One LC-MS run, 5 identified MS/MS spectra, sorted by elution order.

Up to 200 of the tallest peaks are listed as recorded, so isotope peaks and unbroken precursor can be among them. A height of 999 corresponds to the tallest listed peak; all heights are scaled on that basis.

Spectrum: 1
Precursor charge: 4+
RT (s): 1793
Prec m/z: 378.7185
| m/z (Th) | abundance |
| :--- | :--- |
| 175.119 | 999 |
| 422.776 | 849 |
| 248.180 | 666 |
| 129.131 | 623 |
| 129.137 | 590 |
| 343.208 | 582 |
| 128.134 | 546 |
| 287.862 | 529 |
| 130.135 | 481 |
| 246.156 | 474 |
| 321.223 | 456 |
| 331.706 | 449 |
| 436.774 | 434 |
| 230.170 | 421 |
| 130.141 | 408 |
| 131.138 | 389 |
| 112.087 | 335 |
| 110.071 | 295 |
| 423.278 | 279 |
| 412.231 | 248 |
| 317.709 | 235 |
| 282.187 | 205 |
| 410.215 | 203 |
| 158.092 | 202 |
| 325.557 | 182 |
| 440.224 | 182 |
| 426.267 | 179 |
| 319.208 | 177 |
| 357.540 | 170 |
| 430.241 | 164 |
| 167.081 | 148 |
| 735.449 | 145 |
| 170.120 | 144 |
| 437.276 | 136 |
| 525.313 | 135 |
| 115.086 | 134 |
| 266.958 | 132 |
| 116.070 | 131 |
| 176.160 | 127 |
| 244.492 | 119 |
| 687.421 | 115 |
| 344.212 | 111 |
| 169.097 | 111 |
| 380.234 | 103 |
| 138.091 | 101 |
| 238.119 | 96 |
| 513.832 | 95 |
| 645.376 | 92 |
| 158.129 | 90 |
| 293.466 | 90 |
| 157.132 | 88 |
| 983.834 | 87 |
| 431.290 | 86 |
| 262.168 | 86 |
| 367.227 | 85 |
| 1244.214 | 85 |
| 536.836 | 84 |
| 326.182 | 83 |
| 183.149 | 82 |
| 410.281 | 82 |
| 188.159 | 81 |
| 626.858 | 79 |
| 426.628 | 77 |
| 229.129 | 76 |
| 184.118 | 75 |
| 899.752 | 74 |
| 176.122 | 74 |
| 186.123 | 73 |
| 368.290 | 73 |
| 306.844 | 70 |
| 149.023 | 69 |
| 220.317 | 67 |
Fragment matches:
175.119 → y1 +R
246.156 → y2 +A
343.208 → y3 +P
367.227 → b1 +[TMT6plex]-H
184.118 → b1²⁺
262.168 → b2²⁺ +R
158.092 → y1-NH3
229.129 → y2-NH3
326.182 → y3-NH3
412.231 → y4-H3PO4
525.313 → y5-H3PO4
735.449 → y7-H3PO4
331.706 → b3-NH3²⁺
436.774 → b5-NH3²⁺
110.071 → immonium H
112.087 → immonium R-NH3
230.170 → whole tag
128.134 → tag reporter
129.131 → tag reporter
129.137 → tag reporter
130.135 → tag reporter
130.141 → tag reporter
131.138 → tag reporter
176.122 → y1 isotope
344.212 → y3 isotope
437.276 → b5-NH3²⁺ isotope
Sequence: [TMT6plex]-HRRPLIS[Phospho]PAR [firm, 99%]
Intensity explained: 53%
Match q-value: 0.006
Observed mass: 1510.845 Da

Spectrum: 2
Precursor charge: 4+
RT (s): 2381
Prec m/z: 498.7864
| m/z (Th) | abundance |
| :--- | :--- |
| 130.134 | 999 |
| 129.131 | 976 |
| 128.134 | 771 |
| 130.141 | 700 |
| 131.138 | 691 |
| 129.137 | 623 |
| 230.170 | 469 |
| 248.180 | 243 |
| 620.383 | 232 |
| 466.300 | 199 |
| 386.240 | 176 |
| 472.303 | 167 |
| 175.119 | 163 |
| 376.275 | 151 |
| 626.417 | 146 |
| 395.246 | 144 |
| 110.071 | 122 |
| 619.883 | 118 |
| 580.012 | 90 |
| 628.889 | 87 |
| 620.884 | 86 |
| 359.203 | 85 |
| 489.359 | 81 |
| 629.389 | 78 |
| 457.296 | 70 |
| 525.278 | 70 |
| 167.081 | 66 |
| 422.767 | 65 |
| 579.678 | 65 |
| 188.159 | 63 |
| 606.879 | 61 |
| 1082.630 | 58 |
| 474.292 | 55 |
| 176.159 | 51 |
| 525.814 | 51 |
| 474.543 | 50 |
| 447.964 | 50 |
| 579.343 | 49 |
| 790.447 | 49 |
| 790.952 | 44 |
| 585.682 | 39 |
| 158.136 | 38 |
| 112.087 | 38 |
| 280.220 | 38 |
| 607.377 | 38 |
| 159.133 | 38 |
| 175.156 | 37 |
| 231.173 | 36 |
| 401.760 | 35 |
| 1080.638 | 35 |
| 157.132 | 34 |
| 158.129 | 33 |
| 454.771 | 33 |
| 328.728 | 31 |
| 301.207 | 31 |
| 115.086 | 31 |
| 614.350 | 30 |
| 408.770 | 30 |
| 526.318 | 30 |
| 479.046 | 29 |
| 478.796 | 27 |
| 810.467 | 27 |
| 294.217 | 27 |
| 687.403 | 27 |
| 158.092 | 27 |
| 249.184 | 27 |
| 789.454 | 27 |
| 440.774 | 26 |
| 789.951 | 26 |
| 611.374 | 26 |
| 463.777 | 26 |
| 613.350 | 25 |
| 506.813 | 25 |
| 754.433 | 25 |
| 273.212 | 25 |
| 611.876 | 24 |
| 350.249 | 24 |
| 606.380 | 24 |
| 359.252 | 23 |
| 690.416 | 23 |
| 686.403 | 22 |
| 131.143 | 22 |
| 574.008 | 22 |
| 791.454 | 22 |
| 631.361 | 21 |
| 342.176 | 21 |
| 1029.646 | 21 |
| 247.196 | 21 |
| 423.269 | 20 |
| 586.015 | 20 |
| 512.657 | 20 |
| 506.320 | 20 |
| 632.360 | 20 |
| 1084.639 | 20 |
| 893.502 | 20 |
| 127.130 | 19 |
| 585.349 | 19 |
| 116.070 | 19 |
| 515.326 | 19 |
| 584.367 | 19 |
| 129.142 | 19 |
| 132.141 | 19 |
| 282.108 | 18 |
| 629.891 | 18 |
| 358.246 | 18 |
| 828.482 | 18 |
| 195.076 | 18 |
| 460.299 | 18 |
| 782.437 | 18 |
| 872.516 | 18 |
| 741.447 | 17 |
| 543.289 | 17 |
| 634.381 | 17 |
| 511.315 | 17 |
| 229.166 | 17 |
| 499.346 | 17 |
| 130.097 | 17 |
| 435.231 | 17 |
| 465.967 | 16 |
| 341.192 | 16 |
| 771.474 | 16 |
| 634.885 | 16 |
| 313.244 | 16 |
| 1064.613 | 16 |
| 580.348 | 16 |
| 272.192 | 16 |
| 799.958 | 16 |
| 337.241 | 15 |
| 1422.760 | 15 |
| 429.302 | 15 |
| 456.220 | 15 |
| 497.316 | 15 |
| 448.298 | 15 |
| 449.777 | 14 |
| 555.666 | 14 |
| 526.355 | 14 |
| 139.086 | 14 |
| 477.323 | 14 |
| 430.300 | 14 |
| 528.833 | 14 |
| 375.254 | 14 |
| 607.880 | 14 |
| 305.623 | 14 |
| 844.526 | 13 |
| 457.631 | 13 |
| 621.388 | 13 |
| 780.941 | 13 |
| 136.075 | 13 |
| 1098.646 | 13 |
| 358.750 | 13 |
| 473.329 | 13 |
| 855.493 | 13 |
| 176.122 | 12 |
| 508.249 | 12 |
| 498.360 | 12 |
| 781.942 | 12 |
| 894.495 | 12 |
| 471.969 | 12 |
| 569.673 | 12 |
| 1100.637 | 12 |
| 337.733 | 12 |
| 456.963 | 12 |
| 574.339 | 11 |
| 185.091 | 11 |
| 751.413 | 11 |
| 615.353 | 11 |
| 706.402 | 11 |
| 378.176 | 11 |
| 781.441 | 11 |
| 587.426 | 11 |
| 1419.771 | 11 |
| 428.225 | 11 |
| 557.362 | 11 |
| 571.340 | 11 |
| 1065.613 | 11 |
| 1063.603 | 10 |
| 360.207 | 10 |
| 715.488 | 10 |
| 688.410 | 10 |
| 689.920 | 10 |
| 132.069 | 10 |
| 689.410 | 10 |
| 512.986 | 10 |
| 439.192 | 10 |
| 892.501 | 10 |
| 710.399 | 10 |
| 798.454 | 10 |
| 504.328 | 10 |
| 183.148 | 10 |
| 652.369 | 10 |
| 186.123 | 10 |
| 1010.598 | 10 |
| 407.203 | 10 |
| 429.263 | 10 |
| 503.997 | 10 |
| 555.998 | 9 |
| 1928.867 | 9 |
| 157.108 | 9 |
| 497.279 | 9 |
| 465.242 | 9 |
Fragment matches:
175.119 → y1 +R
359.203 → y3 +PS
301.207 → b1 +[TMT6plex]-A
715.488 → b3 +GK[TMT6plex]
358.246 → b3²⁺
844.526 → b4 +E
422.767 → b4²⁺
506.813 → b6²⁺ +PA
457.296 → b7³⁺ +K[TMT6plex]
157.108 → y1-H2O
158.092 → y1-NH3
341.192 → y3-H2O
342.176 → y3-NH3
428.225 → y4-H3PO4
525.278 → y5-H3PO4
525.814 → y8-H3PO4²⁺
273.212 → a1
474.292 → parent-H3PO4⁴⁺
112.087 → immonium R-NH3
230.170 → whole tag
127.130 → tag reporter
128.134 → tag reporter
129.131 → tag reporter
129.137 → tag reporter
129.142 → tag reporter
130.134 → tag reporter
130.141 → tag reporter
131.138 → tag reporter
131.143 → tag reporter
132.141 → tag reporter isotope
176.122 → y1 isotope
231.173 → whole tag isotope
358.750 → b3²⁺ isotope
360.207 → y3 isotope
423.269 → b4²⁺ isotope
457.631 → b7³⁺ isotope
474.543 → parent-H3PO4⁴⁺ isotope
526.318 → y8-H3PO4²⁺ isotope
Sequence: [TMT6plex]-AGK[TMT6plex]EPAK[TMT6plex]PS[Phospho]PSR [good, 90%]
Intensity explained: 55%
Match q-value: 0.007
Observed mass: 1991.116 Da

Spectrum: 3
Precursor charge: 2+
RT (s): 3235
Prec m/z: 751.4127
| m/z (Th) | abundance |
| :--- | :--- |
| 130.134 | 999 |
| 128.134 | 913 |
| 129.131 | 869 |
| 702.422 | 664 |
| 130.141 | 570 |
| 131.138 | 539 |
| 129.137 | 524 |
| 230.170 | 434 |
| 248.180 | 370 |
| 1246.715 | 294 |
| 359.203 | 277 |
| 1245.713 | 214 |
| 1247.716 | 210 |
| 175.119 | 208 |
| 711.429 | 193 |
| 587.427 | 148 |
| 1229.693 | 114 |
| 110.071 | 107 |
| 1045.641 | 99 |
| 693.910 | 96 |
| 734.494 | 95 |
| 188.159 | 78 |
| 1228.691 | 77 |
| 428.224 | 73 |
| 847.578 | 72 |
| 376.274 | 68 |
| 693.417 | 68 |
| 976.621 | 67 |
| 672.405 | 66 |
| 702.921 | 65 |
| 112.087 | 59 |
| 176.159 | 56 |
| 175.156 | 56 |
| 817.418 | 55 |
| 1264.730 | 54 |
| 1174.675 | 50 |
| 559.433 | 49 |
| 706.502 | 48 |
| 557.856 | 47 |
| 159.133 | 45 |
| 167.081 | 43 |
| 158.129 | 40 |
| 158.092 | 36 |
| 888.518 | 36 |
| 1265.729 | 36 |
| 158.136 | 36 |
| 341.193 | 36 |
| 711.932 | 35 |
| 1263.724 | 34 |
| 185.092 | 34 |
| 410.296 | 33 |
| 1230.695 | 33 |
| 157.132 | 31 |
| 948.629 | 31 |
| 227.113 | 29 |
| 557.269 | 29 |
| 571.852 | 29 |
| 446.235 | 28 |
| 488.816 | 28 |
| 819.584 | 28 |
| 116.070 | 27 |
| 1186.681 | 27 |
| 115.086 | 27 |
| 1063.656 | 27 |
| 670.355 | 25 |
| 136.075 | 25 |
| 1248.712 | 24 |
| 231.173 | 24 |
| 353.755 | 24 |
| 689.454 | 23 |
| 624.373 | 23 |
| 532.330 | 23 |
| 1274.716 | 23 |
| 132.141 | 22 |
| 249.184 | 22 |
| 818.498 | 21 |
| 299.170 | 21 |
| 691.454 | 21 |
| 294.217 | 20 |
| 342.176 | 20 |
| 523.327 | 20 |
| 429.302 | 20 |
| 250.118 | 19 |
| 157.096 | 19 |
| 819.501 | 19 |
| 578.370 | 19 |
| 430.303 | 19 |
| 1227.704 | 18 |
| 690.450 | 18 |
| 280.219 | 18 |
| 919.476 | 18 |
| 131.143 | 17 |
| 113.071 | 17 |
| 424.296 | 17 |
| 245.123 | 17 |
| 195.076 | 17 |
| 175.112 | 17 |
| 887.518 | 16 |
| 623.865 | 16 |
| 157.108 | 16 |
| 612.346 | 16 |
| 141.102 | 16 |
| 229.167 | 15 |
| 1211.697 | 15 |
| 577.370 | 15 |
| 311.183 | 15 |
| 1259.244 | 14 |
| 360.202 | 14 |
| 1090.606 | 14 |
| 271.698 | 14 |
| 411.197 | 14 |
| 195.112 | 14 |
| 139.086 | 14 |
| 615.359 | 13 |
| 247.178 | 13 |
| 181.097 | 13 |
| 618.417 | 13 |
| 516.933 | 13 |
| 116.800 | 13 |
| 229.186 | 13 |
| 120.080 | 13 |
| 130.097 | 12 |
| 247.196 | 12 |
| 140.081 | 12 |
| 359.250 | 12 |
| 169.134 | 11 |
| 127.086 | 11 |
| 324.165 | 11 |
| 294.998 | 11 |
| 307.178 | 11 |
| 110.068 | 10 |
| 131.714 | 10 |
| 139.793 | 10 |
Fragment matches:
175.119 → y1 +R
359.203 → y3 +PS
587.427 → b1 +[TMT6plex]-K[TMT6plex]
734.494 → b2 +F
847.578 → b3 +L
976.621 → b4 +E
488.816 → b4²⁺
157.108 → y1-H2O
158.092 → y1-NH3
245.123 → y2-NH3
341.193 → y3-H2O
342.176 → y3-NH3
428.224 → y4-H3PO4
557.269 → y5-H3PO4
670.355 → y6-H3PO4
817.418 → y7-H3PO4
1045.641 → b5-H3PO4
523.327 → b5-H3PO4²⁺
571.852 → b6-H3PO4²⁺
559.433 → a1
706.502 → a2
819.584 → a3
948.629 → a4
702.422 → parent-H3PO4²⁺
112.087 → immonium R-NH3
120.080 → immonium F
230.170 → whole tag
128.134 → tag reporter
129.131 → tag reporter
129.137 → tag reporter
130.134 → tag reporter
130.141 → tag reporter
131.138 → tag reporter
131.143 → tag reporter
132.141 → tag reporter isotope
231.173 → whole tag isotope
360.202 → y3 isotope
702.921 → parent-H3PO4²⁺ isotope
Sequence: [TMT6plex]-K[TMT6plex]FLES[Phospho]PSR [firm, 99%]
Intensity explained: 66%
Observed mass: 1500.811 Da

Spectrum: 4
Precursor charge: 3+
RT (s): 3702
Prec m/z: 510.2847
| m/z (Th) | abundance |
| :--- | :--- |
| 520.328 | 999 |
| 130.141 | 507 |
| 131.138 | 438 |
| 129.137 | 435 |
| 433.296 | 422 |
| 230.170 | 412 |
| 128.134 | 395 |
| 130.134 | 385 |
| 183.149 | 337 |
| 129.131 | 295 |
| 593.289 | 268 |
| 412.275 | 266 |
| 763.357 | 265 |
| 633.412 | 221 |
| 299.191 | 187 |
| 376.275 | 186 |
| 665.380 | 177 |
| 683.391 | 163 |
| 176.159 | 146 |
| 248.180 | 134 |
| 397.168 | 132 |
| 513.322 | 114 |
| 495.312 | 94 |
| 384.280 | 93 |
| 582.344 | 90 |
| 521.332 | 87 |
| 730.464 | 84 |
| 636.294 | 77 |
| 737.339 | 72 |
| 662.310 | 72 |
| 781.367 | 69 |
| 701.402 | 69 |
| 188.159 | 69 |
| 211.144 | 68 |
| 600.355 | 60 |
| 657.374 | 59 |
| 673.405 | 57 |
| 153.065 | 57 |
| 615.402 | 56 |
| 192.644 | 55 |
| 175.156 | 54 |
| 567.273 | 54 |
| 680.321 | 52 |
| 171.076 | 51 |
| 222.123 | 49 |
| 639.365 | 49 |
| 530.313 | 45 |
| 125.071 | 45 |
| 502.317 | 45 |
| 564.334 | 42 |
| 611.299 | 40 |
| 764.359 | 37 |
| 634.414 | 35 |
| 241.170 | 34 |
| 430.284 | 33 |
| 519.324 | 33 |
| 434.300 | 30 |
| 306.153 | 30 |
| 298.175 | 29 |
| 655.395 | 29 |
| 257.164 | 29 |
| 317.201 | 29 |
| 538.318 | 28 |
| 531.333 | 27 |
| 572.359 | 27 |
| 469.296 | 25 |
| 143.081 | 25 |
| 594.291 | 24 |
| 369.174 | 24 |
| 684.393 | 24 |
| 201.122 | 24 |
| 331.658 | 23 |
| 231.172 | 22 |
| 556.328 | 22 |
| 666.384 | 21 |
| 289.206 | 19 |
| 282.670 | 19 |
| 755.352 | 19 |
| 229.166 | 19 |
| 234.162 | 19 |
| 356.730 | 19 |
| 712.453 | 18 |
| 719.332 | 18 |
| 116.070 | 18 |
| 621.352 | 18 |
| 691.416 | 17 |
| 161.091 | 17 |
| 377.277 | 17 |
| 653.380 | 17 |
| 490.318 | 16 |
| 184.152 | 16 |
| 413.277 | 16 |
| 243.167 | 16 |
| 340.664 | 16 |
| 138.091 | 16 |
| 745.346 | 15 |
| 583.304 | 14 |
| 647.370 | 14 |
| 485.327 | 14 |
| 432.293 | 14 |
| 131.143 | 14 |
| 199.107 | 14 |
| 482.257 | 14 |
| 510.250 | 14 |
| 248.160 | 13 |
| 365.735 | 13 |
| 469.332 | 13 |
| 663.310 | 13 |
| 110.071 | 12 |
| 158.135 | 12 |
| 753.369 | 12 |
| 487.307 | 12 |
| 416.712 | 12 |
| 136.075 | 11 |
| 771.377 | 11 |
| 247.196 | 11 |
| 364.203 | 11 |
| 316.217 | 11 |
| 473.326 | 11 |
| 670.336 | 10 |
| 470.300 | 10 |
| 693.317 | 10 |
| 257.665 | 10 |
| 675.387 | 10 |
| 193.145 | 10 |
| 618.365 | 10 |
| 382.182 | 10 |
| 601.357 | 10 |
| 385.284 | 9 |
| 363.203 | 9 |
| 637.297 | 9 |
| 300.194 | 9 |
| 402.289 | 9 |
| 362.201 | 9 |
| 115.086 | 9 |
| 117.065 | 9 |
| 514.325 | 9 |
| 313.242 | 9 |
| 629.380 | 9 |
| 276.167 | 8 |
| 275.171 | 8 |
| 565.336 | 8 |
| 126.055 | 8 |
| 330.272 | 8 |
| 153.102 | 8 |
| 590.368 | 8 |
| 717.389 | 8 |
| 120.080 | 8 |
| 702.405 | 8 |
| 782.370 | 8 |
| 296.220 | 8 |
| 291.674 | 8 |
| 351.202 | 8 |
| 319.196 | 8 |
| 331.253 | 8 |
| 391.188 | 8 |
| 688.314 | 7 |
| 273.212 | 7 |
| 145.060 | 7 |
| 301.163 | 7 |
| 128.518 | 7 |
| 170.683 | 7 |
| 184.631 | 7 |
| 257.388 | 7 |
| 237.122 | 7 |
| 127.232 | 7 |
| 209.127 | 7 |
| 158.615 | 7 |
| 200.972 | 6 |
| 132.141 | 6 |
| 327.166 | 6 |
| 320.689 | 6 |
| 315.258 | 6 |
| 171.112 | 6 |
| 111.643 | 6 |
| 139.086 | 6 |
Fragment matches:
376.275 → y1 +K[TMT6plex]
433.296 → y2 +G
520.328 → y3 +S
633.412 → y4 +L
730.464 → y5 +P
365.735 → y5²⁺
397.168 → b1 +[TMT6plex]-S[Phospho]
611.299 → b3 +IT
502.317 → y3-H2O
615.402 → y4-H2O
712.453 → y5-H2O
356.730 → y5-H2O²⁺
412.275 → b2-H3PO4
513.322 → b3-H3PO4
593.289 → b3-H2O
600.355 → b4-H3PO4
680.321 → b4-H2O
701.402 → b5-H3PO4
781.367 → b5-H2O
369.174 → a1
482.257 → a2
583.304 → a3
117.065 → int. SG-CO
145.060 → int. SG
171.112 → int. TP-CO
183.149 → int. PL-CO
199.107 → int. TP
201.122 → int. LS
211.144 → int. PL
298.175 → int. PLS
230.170 → whole tag
128.134 → tag reporter
129.131 → tag reporter
129.137 → tag reporter
130.134 → tag reporter
130.141 → tag reporter
131.138 → tag reporter
131.143 → tag reporter
132.141 → tag reporter isotope
184.152 → int. PL-CO isotope
231.172 → whole tag isotope
377.277 → y1 isotope
413.277 → b2-H3PO4 isotope
434.300 → y2 isotope
514.325 → b3-H3PO4 isotope
521.332 → y3 isotope
594.291 → b3-H2O isotope
601.357 → b4-H3PO4 isotope
634.414 → y4 isotope
702.405 → b5-H3PO4 isotope
782.370 → b5-H2O isotope
Sequence: [TMT6plex]-S[Phospho]ITSTPLSGK[TMT6plex] [good, 95%]
Intensity explained: 65%
Observed mass: 1527.832 Da

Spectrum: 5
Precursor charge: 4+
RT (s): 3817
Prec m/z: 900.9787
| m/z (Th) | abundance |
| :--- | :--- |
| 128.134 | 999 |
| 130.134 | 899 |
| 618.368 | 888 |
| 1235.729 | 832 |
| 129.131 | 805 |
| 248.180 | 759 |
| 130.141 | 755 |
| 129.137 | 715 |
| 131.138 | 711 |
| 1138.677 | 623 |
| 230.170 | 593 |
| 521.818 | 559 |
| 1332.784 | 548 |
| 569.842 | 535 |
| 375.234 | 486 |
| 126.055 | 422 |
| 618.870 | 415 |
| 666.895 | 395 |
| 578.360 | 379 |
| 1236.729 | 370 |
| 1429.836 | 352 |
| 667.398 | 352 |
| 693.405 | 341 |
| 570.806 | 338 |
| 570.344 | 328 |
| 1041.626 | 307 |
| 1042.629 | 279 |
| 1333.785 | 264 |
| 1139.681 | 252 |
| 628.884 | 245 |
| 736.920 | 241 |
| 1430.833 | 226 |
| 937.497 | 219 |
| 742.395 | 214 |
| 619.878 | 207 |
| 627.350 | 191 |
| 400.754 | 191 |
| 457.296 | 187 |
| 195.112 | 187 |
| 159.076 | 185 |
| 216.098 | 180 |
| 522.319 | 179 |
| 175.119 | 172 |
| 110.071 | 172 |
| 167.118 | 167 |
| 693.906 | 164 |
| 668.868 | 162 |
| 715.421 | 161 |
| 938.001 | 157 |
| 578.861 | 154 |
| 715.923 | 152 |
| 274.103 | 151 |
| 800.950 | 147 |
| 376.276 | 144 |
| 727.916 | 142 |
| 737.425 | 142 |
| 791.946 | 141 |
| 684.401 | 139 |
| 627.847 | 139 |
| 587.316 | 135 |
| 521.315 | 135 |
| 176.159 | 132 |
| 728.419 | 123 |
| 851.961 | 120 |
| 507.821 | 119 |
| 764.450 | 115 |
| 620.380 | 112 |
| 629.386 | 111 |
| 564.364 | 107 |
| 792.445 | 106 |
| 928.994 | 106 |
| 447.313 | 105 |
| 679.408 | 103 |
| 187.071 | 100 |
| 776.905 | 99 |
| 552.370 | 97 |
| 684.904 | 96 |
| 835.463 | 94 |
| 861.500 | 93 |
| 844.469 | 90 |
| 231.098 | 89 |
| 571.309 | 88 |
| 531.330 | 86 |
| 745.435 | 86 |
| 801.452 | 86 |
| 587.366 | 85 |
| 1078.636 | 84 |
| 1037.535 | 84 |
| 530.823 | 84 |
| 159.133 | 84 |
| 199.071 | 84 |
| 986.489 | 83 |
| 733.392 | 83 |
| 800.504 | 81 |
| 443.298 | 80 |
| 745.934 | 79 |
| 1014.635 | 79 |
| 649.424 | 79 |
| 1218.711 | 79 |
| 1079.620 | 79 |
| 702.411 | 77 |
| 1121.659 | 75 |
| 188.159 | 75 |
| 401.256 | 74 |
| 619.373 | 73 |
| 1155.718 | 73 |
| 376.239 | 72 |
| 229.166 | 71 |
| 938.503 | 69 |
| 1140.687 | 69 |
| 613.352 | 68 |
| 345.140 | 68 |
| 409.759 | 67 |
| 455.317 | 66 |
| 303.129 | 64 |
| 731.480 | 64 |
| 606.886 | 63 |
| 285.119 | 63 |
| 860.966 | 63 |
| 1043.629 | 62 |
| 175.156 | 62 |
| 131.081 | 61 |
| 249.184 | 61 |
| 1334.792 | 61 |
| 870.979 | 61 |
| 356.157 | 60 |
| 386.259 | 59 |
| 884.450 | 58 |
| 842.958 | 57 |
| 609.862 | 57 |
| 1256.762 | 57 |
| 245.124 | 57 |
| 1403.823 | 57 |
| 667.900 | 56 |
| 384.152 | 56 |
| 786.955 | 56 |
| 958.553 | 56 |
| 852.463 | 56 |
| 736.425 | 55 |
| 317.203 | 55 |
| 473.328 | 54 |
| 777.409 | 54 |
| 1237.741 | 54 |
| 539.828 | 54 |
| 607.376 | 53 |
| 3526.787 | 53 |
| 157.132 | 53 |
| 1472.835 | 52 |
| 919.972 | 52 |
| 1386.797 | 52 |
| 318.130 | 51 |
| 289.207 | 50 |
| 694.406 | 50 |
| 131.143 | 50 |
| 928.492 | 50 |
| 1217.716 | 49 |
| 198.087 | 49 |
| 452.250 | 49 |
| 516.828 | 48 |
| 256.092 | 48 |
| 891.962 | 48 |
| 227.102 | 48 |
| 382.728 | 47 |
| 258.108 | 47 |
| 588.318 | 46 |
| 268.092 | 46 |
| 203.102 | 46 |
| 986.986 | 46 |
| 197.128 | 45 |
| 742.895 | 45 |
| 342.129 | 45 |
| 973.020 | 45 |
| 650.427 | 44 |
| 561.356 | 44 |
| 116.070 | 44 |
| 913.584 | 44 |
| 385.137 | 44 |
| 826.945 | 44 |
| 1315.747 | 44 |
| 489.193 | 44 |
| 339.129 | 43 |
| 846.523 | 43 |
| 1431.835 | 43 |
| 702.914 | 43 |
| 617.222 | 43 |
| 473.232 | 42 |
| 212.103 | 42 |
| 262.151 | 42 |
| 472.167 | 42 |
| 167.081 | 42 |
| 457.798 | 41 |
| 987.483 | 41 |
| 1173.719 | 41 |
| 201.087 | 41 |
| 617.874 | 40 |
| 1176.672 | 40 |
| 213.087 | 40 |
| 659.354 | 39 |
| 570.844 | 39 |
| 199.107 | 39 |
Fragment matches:
175.119 → y1 +R
262.151 → y2 +S
375.234 → y3 +L
587.316 → y5 +PD
1041.626 → y7 +PK[TMT6plex]
521.315 → y7²⁺
1138.677 → y8 +P
569.842 → y8²⁺
1235.729 → y9 +P
618.368 → y9²⁺
1332.784 → y10 +P
666.895 → y10²⁺
1429.836 → y11 +P
715.421 → y11²⁺
317.203 → b1 +[TMT6plex]-S
731.480 → b3 +K[TMT6plex]G
570.806 → b6²⁺ +S[Phospho]LE
627.350 → b7²⁺ +I
742.395 → b9²⁺ +TE
986.489 → b14²⁺
245.124 → y2-NH3
473.232 → y4-NH3
1121.659 → y8-NH3
1217.716 → y9-H2O
1218.711 → y9-NH3
1315.747 → y10-NH3
800.504 → b4-H3PO4
400.754 → b4-H3PO4²⁺
913.584 → b5-H3PO4
457.296 → b5-H3PO4²⁺
521.818 → b6-H3PO4²⁺
1155.718 → b7-H3PO4
578.360 → b7-H3PO4²⁺
1256.762 → b8-H3PO4
628.884 → b8-H3PO4²⁺
668.868 → b8-H2O²⁺
693.405 → b9-H3PO4²⁺
733.392 → b9-H2O²⁺
1472.835 → b10-H3PO4
736.920 → b10-H3PO4²⁺
776.905 → b10-H2O²⁺
800.950 → b11-H3PO4²⁺
844.469 → b12-H3PO4²⁺
884.450 → b12-H2O²⁺
919.972 → b13-H2O²⁺
937.497 → b14-H3PO4²⁺
973.020 → b15-H3PO4²⁺
1037.535 → b16-H3PO4²⁺
289.207 → a1
131.081 → int. SA-CO
159.076 → int. SA
167.118 → int. PP-CO
187.071 → int. AD
195.112 → int. PP
198.087 → int. SQ-H2O
199.107 → int. EP-CO
201.087 → int. AE
203.102 → int. TE-CO
213.087 → int. PD
216.098 → int. SQ
227.102 → int. EP
231.098 → int. TE
256.092 → int. SAD-H2O
258.108 → int. ADA
274.103 → int. SAD
285.119 → int. SQS-H2O
303.129 → int. SQS
318.130 → int. TES
345.140 → int. ESQ
455.317 → int. PK[TMT6plex]
552.370 → int. PPK[TMT6plex]
570.344 → int. K[TMT6plex]PD
649.424 → int. PPPK[TMT6plex]
667.398 → int. PK[TMT6plex]PD
764.450 → int. PPK[TMT6plex]PD
861.500 → int. PPPK[TMT6plex]PD
230.170 → whole tag
128.134 → tag reporter
129.131 → tag reporter
129.137 → tag reporter
130.134 → tag reporter
130.141 → tag reporter
131.138 → tag reporter
131.143 → tag reporter
376.239 → y3 isotope
401.256 → b4-H3PO4²⁺ isotope
457.798 → b5-H3PO4²⁺ isotope
522.319 → b6-H3PO4²⁺ isotope
571.309 → b6²⁺ isotope
578.861 → b7-H3PO4²⁺ isotope
588.318 → y5 isotope
618.870 → y9²⁺ isotope
619.373 → y9²⁺ 2nd isotope
627.847 → b7²⁺ isotope
629.386 → b8-H3PO4²⁺ isotope
650.427 → int. PPPK[TMT6plex] isotope
693.906 → b9-H3PO4²⁺ isotope
694.406 → b9-H3PO4²⁺ 2nd isotope
715.923 → y11²⁺ isotope
737.425 → b10-H3PO4²⁺ isotope
742.895 → b9²⁺ isotope
777.409 → b10-H2O²⁺ isotope
801.452 → b11-H3PO4²⁺ isotope
938.001 → b14-H3PO4²⁺ isotope
938.503 → b14-H3PO4²⁺ 2nd isotope
986.986 → b14²⁺ isotope
987.483 → b14²⁺ 2nd isotope
1042.629 → y7 isotope
1043.629 → y7 2nd isotope
1139.681 → y8 isotope
1140.687 → y8 2nd isotope
1236.729 → y9 isotope
1237.741 → y9 2nd isotope
1333.785 → y10 isotope
1334.792 → y10 2nd isotope
1430.833 → y11 isotope
1431.835 → y11 2nd isotope
Sequence: [TMT6plex]-SK[TMT6plex]GS[Phospho]LEITESQSADAEPPPPPK[TMT6plex]PDLSR [good, 90%]; alternatively [TMT6plex]-S[Phospho]K[TMT6plex]GSLEITESQSADAEPPPPPK[TMT6plex]PDLSR [speculative, 5%]
Same sequence; the site is what is uncertain.
Intensity explained: 76%
Observed mass: 3599.886 Da

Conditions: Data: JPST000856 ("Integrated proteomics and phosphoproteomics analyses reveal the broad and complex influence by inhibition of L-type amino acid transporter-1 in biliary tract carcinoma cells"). The specimen is from Homo sapiens. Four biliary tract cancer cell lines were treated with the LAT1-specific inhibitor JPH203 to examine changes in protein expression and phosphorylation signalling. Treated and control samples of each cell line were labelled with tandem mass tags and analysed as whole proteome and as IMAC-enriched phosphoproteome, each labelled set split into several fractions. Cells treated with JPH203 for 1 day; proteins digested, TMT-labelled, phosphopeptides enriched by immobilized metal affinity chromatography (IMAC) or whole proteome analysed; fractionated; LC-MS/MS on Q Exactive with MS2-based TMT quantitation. The sample: strain: KKU-213; material: biliary tract cancer cells; extract: IMAC phosphopeptide enrichment. Protease for the digest: trypsin. The instrument was Q Exactive.